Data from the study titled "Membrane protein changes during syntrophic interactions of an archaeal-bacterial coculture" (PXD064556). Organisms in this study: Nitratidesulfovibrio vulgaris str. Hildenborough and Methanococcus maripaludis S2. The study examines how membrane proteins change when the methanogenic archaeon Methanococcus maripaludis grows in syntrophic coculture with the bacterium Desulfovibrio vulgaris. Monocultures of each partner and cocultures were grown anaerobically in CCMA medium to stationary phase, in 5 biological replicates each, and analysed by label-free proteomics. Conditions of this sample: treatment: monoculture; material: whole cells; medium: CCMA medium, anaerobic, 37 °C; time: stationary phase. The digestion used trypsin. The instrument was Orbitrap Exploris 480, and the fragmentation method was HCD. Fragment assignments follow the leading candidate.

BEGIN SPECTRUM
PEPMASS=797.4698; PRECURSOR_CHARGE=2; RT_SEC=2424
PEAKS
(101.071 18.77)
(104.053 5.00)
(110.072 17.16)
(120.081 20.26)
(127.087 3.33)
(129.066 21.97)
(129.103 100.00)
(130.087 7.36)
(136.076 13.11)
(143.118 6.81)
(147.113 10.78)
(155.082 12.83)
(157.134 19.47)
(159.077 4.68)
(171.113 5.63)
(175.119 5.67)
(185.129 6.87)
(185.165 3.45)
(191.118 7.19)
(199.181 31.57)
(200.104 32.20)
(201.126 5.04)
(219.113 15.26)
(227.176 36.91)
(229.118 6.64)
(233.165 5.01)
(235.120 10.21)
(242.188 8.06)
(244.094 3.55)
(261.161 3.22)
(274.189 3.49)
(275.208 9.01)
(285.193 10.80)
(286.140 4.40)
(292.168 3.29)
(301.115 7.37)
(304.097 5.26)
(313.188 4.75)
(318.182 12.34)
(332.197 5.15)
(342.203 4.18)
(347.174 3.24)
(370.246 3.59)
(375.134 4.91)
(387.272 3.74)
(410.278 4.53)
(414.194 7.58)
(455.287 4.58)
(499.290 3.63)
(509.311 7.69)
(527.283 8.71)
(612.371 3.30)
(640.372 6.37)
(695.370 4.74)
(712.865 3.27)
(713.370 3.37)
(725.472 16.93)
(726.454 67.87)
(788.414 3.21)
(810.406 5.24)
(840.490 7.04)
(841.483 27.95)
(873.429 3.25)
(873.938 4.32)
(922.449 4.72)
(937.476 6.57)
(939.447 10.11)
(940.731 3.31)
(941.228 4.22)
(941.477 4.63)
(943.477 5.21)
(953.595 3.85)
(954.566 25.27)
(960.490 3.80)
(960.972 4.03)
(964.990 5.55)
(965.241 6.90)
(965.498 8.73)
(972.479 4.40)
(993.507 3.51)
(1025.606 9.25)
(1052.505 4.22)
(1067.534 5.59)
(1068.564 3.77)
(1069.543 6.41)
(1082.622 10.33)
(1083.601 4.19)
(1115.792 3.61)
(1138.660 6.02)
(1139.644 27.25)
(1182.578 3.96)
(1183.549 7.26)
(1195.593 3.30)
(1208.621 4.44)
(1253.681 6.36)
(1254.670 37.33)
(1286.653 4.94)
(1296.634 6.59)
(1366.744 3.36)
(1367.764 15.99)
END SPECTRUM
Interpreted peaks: y1+ at 175.119 | y2+ at 274.189 | y3+ at 387.272 | y6+ at 726.454 | y7+ at 841.483 | y8+ at 954.566 | y9+ at 1025.606 | y10+ at 1082.622 | y11+ at 1139.644 | y12+ at 1254.670 | y13+ at 1367.764 | b2+ at 227.176 | b4+ at 455.287 | b7+ at 640.372 | y3-NH3+ at 370.246 | y5-NH3+ at 612.371 | a2+ at 199.181 | int(LDG) at 286.140 | int(DGGA) at 301.115 | int(LLD) at 342.203
Plausible peptides: {"LLLDGGAIDPQ(+0.98)LIVR": "95%"}
Modified residues: deamidation on Q11
Elemental formula: C72H124N18O22
Calculated mass: 1592.9138 Da
Matched intensity: 33%
Cleavages seen: 11 of 14
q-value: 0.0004
From protein: Elongation factor 1-alpha (tuf, Q6LXI1)
Protein positions: 27-41
Species: Methanococcus maripaludis
Observed mass: 1592.925 Da
Residues the ladder does not order: P10-L12